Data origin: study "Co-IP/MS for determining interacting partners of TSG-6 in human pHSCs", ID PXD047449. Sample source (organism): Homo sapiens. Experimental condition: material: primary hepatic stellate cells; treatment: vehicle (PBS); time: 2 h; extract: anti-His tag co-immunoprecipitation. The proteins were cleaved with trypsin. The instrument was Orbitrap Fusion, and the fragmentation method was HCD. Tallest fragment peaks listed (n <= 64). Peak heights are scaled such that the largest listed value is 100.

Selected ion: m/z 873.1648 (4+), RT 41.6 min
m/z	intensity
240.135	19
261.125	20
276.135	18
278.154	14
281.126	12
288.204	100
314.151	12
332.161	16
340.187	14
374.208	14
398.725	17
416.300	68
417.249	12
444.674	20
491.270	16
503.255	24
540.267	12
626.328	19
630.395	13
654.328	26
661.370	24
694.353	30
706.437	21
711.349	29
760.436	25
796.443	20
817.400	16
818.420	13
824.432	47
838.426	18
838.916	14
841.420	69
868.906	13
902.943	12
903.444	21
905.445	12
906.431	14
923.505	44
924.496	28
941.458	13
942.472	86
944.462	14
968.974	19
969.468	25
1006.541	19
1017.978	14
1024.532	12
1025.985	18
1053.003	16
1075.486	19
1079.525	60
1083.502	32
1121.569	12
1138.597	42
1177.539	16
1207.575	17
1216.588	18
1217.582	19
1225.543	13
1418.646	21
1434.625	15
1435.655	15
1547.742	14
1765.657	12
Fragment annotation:
261.125  b2
288.204  y2
332.161  int IW(+31.99)
340.187  int PIE
374.208  b3
417.249  y3
503.255  b4
540.267  y8^2
654.328  b11-NH3^2
694.353  y5
711.349  b12-H2O^2
838.426  y12^2
841.420  y6
868.906  precursor-NH3^4
902.943  y13^2
903.444  y13^2 M+1
923.505  b8
942.472  y7
1006.541  b9-H2O
1024.532  b9
1025.985  y15^2
1079.525  y8
1083.502  y16^2
1121.569  b10-NH3
1138.597  b10
1216.588  y9
1217.582  y9 M+1
1547.742  y11
Call: YPIEHGIITNWDDMEKIW(+31.99)HHTFYNELR
Match probability: 85%
Modifications: dioxidation on W18; Molecular formula: C160H225N41O46S; Precursor mass error: +1.5 ppm; Measured neutral mass: 3488.630 Da